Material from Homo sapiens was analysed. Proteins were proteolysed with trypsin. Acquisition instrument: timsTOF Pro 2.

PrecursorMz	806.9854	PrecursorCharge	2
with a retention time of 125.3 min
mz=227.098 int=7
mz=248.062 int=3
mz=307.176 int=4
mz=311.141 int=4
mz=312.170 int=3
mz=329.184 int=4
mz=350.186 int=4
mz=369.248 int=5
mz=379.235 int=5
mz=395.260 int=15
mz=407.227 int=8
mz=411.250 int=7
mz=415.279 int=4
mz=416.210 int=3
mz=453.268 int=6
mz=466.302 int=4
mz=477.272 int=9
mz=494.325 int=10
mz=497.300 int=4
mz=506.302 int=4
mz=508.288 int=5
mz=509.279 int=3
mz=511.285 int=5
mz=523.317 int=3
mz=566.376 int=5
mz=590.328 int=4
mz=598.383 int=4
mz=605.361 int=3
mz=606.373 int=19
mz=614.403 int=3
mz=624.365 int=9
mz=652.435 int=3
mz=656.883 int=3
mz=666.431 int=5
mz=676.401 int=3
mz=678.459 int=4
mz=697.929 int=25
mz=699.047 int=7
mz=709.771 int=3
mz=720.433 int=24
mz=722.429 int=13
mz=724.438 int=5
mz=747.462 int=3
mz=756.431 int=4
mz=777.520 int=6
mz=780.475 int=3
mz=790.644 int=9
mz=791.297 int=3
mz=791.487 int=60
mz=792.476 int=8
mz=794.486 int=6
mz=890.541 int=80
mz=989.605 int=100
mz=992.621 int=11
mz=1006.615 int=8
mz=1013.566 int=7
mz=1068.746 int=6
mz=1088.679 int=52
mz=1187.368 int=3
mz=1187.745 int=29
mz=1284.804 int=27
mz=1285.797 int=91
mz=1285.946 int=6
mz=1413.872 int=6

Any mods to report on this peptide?
No, none.

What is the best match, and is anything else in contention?
1. ISQPVVVVAIVGLYR (confidence 99%)

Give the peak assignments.
329.184  b3
369.248  int(VVVA)
395.260  int(PVVV)
508.288  y4
590.328  y5-17
606.373  b6-18
624.365  b6
720.433  y6
791.487  y7
890.541  y8
989.605  y9
1006.615  b10
1088.679  y10
1187.745  y11
1284.804  y12

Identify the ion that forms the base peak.
At m/z 989.605: y9, corresponding to the last 9 residues (VVAIVGLYR), charge 1+.

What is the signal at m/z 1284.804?
m/z 1284.804: y12, the last 12 residues (PVVVVAIVGLYR), charge 1+.